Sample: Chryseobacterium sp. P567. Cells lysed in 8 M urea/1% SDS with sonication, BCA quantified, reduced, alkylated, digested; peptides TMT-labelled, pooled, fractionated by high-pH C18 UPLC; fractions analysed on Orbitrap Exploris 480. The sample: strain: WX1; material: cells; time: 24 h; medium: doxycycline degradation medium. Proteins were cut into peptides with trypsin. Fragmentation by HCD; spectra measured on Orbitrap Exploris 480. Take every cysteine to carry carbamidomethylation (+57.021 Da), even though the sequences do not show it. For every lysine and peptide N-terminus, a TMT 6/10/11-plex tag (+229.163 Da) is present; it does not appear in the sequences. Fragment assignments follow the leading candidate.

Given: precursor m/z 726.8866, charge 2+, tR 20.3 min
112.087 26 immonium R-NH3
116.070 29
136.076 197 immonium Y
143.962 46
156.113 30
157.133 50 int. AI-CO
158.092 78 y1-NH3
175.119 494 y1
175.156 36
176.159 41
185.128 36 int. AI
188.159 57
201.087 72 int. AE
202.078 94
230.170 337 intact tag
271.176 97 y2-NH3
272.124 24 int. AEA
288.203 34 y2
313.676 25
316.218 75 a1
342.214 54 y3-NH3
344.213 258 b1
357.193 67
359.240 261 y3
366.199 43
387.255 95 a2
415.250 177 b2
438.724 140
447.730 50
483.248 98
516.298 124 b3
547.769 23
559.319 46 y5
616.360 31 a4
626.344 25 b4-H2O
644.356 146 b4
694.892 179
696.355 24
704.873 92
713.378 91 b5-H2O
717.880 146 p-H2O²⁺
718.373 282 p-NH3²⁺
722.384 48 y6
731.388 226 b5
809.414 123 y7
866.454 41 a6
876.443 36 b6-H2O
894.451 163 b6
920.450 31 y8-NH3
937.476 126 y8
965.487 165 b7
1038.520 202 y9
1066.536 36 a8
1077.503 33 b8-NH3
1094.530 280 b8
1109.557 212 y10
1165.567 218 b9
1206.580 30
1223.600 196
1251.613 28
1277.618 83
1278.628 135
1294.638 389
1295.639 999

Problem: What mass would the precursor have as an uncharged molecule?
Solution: A neutral mass of 1451.759 Da follows from (m/z − 1.00728) × 2.

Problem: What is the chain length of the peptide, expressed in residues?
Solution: Length: 11 residues.

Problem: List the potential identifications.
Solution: NATQSYAEAIR - confident

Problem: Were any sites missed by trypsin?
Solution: There are none.

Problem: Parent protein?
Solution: Multicopper oxidase domain-containing protein (QX233_02905, A0AAJ1VIN0, Chryseobacterium gambrini), residues 194 to 204; the same sequence is also encoded elsewhere (other genes: 1).